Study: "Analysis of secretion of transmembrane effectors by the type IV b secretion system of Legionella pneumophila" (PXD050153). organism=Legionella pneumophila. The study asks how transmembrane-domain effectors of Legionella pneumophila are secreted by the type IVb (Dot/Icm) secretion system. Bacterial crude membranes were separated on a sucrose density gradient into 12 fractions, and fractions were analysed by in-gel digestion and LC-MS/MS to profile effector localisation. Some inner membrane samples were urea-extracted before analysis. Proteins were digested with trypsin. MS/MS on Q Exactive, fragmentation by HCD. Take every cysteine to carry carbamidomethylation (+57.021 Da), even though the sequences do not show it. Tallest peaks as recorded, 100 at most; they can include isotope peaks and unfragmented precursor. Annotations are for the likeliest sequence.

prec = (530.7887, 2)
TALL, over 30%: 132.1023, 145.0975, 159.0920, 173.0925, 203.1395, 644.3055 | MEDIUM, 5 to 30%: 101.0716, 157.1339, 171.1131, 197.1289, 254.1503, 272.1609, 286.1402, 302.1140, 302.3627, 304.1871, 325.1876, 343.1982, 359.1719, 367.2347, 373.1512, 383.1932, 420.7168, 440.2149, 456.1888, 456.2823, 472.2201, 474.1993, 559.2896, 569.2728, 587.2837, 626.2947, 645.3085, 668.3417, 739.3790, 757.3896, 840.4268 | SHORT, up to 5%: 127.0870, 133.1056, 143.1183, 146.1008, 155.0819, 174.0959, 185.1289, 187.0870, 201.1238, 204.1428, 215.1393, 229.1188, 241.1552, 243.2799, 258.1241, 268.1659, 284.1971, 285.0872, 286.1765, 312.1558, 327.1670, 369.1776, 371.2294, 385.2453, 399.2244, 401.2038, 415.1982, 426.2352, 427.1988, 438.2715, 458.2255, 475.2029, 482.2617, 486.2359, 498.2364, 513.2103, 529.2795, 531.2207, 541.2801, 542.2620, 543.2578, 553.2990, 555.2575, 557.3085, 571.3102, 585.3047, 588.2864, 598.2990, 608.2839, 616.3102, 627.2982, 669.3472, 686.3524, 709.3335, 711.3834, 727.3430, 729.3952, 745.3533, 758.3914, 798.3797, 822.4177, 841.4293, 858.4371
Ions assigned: 132.10 [y1]; 203.14 [y2]; 304.19 [y3]; 173.09 [b2]; 359.17 [b3]; 474.20 [b4]; 587.28 [b5]; 644.31 [b6]; 757.39 [b7]; 858.44 [b8]; 185.13 [y2-H2O]; 286.18 [y3-H2O]; 456.28 [y5-H2O]; 155.08 [b2-H2O]; 456.19 [b4-H2O]; 569.27 [b5-H2O]; 626.29 [b6-H2O]; 739.38 [b7-H2O]; 840.43 [b8-H2O]; 145.10 [a2]; 559.29 [a5]; 616.31 [a6]; 729.40 [a7]; 143.12 [internal-IG-CO]; 171.11 [internal-IG]; 197.13 [internal-IT-H2O]; 201.12 [internal-DI-CO]; 215.14 [internal-IT]; 229.12 [internal-DI]; 254.15 [internal-GIT-H2O]; 258.12 [internal-AW]; 272.16 [internal-GIT]; 284.20 [internal-IGI]; 286.14 [internal-DIG]; 302.11 [internal-WD]; 343.20 [internal-GITA]; 373.15 [internal-AWD]; 385.25 [internal-IGIT]; 399.22 [internal-DIGI]; 415.20 [internal-WDI]; 472.22 [internal-WDIG]; 486.24 [internal-AWDI]; 159.09 [imm W]; 133.11 [y1+i]; 146.10 [a2+i]; 174.10 [b2+i]; 204.14 [y2+i]; 475.20 [b4+i]; 588.29 [b5+i]; 627.30 [b6-H2O+i]; 645.31 [b6+i]; 758.39 [b7+i]; 841.43 [b8-H2O+i]
Top candidate: TAWDIGITAL 99%
Mods: none
Molecular formula: C49H77N11O15
Error: +2.6 ppm
Intensity explained: 78%
Bond coverage: 8 of 9
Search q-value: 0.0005
Order not fixed by the main ion series: T1-A2